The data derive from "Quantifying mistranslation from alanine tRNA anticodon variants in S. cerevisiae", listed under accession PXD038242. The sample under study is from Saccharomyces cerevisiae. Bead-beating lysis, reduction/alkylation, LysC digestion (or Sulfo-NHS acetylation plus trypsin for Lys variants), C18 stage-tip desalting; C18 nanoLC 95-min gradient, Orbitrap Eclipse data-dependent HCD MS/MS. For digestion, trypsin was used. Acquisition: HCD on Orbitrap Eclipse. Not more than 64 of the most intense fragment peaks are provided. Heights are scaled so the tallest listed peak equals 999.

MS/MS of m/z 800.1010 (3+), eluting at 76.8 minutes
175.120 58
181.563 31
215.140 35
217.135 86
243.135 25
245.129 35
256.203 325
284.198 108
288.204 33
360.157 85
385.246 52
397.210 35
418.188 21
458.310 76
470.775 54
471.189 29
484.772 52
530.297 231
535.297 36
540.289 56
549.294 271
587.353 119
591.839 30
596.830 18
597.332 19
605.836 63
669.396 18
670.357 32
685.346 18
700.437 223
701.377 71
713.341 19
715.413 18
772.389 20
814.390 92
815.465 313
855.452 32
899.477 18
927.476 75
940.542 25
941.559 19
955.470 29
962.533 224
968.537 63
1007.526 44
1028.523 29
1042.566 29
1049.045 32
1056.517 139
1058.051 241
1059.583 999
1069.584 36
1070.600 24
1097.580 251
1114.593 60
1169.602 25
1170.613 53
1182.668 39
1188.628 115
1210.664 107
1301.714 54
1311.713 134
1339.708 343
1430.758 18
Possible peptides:
* K[Acetyl]LTC[Carbamidomethyl]RPGLELEPFDLEK[Acetyl]IR (90%)
Modifications: acetylation on K1, carbamidomethylation on C4 and acetylation on K17
Elemental formula: C107H176N28O32S
Calculated monoisotopic mass: 2397.2726 Da
Precursor error: +3.6 ppm
Share of listed intensity explained: 88%
Bonds covered: 16 of 18
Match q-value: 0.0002
Stretches of unproven order: C4-R5, P6-G7
Explained peaks:
m/z 175.12: y1
m/z 288.20: y2
m/z 458.31: y3
m/z 587.35: y4
m/z 700.44: y5
m/z 815.47: y6
m/z 962.53: y7
m/z 1059.58: y8
m/z 530.30: y8++
m/z 1188.63: y9
m/z 1301.71: y10
m/z 1430.76: y11
m/z 1007.53: y16++
m/z 1058.05: y17++
m/z 1114.59: y18++
m/z 284.20: b2
m/z 385.25: b3
m/z 701.38: b5
m/z 855.45: b7
m/z 968.54: b8
m/z 484.77: b8++
m/z 1097.58: b9
m/z 549.29: b9++
m/z 1210.66: b10
m/z 605.84: b10++
m/z 1339.71: b11
m/z 670.36: b11++
m/z 1042.57: y8-NH3
m/z 1170.61: y9-H2O
m/z 1049.05: y17-H2O++
m/z 540.29: b9-H2O++
m/z 596.83: b10-H2O++
m/z 256.20: a2
m/z 940.54: a8
m/z 1069.58: a9
m/z 1182.67: a10
m/z 1311.71: a11
m/z 215.14: int. LT
m/z 217.14: int. PF-CO
m/z 243.14: int. LE
m/z 245.13: int. PF
m/z 360.16: int. PFD
m/z 397.21: int. PGLE
m/z 418.19: int. TC[Carbamidomethyl]R
m/z 772.39: int. PFDLEK[Acetyl]
m/z 597.33: b10-H2O++ isotope